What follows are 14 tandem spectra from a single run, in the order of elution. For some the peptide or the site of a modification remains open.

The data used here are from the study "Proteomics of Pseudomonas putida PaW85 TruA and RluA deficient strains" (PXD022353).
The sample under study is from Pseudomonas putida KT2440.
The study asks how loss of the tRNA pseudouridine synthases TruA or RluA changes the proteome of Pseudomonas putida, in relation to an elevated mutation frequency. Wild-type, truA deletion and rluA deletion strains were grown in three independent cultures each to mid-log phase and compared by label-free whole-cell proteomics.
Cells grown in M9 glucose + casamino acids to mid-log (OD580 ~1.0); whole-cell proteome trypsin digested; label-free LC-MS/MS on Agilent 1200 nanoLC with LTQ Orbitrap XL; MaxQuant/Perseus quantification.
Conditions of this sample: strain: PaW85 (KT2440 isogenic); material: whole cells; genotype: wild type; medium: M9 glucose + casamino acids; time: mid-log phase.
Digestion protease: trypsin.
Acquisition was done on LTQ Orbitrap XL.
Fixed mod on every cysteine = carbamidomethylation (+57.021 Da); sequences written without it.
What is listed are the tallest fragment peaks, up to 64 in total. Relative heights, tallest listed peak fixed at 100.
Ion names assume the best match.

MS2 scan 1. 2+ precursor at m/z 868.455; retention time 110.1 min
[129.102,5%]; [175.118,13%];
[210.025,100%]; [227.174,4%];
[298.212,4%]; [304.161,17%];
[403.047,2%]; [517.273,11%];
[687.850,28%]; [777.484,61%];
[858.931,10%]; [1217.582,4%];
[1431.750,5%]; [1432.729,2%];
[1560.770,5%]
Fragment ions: 304.16 y2, 175.12 y1, 1431.75 b12, 1560.77 b13, 227.17 b2, 298.21 b3
Match: LIAVYVEQRTEEER isolated at M+1 90%

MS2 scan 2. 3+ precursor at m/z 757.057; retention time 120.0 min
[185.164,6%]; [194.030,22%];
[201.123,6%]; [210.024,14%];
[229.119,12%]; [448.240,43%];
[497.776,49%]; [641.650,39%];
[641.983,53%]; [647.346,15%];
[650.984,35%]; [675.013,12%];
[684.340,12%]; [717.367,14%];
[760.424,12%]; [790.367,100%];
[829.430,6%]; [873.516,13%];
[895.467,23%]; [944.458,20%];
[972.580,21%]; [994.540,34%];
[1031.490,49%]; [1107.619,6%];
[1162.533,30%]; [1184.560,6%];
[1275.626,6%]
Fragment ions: 497.78 b10++, 1031.49 y11, 448.24 b9++, 994.54 b10, 1162.53 y12, 895.47 b9, 944.46 y10, 829.43 y9, 1275.63 y13, 1107.62 b11
Match: GQARPGTQVVIMSN(+0.98)GGFGGLHGK 90%

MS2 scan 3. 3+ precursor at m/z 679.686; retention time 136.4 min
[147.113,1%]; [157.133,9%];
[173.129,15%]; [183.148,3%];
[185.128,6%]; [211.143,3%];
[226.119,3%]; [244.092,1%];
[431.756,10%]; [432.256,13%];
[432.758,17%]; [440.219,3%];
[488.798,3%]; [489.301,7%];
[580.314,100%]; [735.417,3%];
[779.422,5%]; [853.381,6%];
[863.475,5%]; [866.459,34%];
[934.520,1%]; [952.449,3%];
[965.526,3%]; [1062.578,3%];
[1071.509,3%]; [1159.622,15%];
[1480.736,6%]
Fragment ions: 866.46 y7, 157.13 a2, 1480.74 y13, 185.13 b2, 779.42 y6, 965.53 y8, 1071.51 b10, 952.45 b9-H2O, 147.11 y1
Match: LANEKPMGETVSYNELLK isolated at M+1 90%

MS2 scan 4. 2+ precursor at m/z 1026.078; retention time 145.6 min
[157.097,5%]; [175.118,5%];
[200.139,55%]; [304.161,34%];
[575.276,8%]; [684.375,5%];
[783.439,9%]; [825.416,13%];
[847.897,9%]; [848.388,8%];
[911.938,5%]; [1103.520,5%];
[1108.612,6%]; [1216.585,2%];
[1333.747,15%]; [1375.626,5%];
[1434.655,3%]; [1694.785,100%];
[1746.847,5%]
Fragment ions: 1333.75 y12, 783.44 y7, 1108.61 y10, 684.38 y6, 175.12 y1
Match: IALYQGAPKPLDVPGNLQR isolated at M+1 90%

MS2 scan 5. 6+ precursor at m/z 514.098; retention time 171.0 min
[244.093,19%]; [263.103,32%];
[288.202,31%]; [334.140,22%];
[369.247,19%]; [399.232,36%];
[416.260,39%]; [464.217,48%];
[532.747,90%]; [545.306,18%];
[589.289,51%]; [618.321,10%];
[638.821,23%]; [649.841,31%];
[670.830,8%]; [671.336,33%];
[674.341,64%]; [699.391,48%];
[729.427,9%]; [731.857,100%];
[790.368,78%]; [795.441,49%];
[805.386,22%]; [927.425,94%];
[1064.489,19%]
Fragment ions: 731.86 y13++, 927.43 y8, 532.75 y9++, 790.37 y7, 674.34 y12++, 589.29 y10++, 795.44 b7-NH3, 464.22 y8++, 416.26 y3, 399.23 y3-NH3, 263.10 int FD, 288.20 y2, 649.84 b11++, 638.82 y11++, 334.14 int AFD, 805.39 y14++, 244.09 int DQ, 1064.49 y9, 618.32 y5
Match: VKLVADWQKDDVAFDAVIHHGDSDQLR isolated at M+2 45%; alternatively VKLVADWNKDEVAFDAVIHHGDSDQLR isolated at M+2 40%
Another sequence also explains some of the peaks.

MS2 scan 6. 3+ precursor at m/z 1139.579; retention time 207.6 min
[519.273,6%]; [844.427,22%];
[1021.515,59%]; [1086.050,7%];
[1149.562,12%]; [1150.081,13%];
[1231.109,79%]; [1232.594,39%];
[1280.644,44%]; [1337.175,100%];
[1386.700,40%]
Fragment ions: 1337.18 y22++, 1231.11 y20++, 1021.52 y17++, 1280.64 y21++, 1386.70 y23++, 844.43 y14++, 1149.56 y19++, 519.27 y4
Match: ATGEGNLVLVYQQPWAPEVRPVQTFDCAIR isolated at M+2 80%; alternatively ATGEGN(+0.98)LVLVYQQPWAPEVRPVQTFDCAIR isolated at M+1 5%
The 1 Da shift has two readings: isotope or deamidation.

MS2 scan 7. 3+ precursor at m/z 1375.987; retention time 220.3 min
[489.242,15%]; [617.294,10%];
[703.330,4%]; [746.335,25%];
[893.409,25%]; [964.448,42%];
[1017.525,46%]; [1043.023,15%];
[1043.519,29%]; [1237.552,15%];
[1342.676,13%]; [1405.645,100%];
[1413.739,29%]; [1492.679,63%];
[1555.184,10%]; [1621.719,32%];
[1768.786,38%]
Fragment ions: 1405.65 y12, 1492.68 y13, 1017.53 b9, 964.45 y8, 1768.79 y15, 1621.72 y14, 1413.74 b13, 746.34 y6, 893.41 y7, 489.24 y4, 1237.55 y10, 1342.68 b12, 617.29 y5, 703.33 y12++
Match: VGKQIAEQYPDLAN(+0.98)GIEVTDDVFESPACIAFEQAENR isolated at M+1 55%; alternatively VGKQIAEQYPDLANGIEVTDDVFESPACIAFEQAENR isolated at M+2 35%
The 1 Da shift has two readings: isotope or deamidation.

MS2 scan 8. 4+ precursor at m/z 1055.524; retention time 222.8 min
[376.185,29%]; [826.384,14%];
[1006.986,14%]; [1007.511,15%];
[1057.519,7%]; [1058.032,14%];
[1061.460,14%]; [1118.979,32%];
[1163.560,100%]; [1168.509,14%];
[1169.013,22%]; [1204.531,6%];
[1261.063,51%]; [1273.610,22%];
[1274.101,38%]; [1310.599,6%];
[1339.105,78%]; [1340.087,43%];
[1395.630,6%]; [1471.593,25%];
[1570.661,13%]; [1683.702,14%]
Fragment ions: 1163.56 y20++, 1274.10 y22++ 13C, 1273.61 y22++, 1006.99 y17++, 1057.52 y18++
Match: ASAGLILSEATSVSPMGVGYPDTPGIWNDEQVRGWNNVTK isolated at M+2 60%

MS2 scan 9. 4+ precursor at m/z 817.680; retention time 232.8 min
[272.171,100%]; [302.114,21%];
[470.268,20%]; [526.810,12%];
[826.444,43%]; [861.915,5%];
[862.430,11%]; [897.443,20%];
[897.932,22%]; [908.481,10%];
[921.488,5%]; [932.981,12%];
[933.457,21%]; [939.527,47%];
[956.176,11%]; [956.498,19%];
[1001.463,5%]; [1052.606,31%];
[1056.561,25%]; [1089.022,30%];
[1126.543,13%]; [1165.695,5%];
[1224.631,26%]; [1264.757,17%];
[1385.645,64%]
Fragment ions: 1385.65 y11, 939.53 b9, 826.44 b8, 1052.61 b10, 470.27 b9++, 1264.76 b12, 526.81 b10++, 1165.70 b11
Match: RLALDGAELILVPTANMTPYDFTCQVTVR isolated at M+3 55%; alternatively RLALDGAELILVPTAN(+0.98)MTPYDFTCQVTVR isolated at M+2 5%
The 1 Da shift has two readings: isotope or deamidation.

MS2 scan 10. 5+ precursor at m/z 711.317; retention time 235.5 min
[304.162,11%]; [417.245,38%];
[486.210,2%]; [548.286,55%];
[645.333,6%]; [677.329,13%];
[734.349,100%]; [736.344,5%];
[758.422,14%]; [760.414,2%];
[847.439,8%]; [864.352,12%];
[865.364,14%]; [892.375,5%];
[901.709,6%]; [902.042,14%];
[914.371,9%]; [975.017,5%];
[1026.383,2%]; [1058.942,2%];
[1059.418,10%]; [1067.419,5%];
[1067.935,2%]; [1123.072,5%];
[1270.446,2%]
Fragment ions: 734.35 y6, 548.29 y4, 417.25 y3, 902.04 b23+++ 13C, 677.33 y5, 304.16 y2, 914.37 b16++, 847.44 y7, 901.71 b23+++, 1026.38 b9, 1270.45 b11, 486.21 b5
Match: SGGFHFDYDEDSGKWVCEKSEELLGEMLER isolated at M+3 90%

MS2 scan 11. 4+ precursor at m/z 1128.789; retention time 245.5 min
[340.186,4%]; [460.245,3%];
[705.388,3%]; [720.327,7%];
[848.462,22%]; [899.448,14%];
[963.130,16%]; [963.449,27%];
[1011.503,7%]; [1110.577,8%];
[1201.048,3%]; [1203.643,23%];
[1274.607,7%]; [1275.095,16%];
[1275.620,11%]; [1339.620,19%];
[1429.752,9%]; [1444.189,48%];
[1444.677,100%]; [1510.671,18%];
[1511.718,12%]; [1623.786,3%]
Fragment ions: 1444.19 y25++, 848.46 y7, 1510.67 b14, 963.13 y25+++, 899.45 y16++, 1110.58 y9, 1274.61 y22++, 340.19 int PIE, 1201.05 y21++, 1623.79 b15, 705.39 b6, 460.25 y4
Match: IAPIFYNTM(+15.99)EDAGALPIEFDCTNLGMGDVIDVYPYKGEVR isolated at M+2 55%

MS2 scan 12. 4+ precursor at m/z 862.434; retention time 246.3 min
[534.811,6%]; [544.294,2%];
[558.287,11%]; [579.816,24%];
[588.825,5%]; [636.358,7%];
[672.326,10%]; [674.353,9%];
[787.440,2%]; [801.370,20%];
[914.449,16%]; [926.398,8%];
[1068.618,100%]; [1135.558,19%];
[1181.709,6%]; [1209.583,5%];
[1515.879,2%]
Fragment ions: 801.37 y7, 1135.56 b20++, 914.45 y8, 558.29 y5, 672.33 y6, 636.36 b12++
Match: LVSSEVKTAVEQEMNKYFADFLLENPNEAK isolated at M+3 25%; alternatively LVSSEVKTAVEQEMNKFFSDFLLENPNEAK isolated at M+3 25%; alternatively LVSSEVKTAVEQEM(+15.99)NKFFADFLLENPNEAK isolated at M+3 10%
Another sequence also explains some of the peaks.

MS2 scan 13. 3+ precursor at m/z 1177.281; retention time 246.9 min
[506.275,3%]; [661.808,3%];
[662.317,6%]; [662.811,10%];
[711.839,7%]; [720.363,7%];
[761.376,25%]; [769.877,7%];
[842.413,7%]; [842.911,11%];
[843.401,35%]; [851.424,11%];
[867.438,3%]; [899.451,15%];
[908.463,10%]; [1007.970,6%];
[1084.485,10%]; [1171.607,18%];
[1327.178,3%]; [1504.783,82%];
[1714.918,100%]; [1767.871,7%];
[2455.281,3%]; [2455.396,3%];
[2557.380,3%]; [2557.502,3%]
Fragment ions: 1714.92 y15, 1504.78 y13, 761.38 b15-NH3++, 899.45 b17-NH3++, 842.91 b16-NH3++, 851.42 b16++, 711.84 b14-NH3++, 769.88 b15++, 720.36 b14++, 842.41 b16-H2O++, 662.32 b13-NH3++, 867.44 y7, 661.81 b13-H2O++
Match: QQHAIEVAPGDGHVVYLPIPEQVALDYGLLMR isolated at M+1 60%

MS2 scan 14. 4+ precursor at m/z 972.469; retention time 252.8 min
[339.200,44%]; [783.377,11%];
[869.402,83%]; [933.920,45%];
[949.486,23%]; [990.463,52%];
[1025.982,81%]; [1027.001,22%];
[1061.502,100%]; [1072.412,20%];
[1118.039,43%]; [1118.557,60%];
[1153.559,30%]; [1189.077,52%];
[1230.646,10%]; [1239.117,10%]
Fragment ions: 1061.50 y18++, 869.40 y14++, 1025.98 y17++, 1189.08 y21++, 990.46 y16++, 933.92 y15++, 339.20 int PLQ, 1118.04 y19++, 1153.56 y20++, 783.38 y12++
Match: SYHDYGTFTPLQVAAIAALEGDQQCVRDIAEQYR isolated at M+1 90%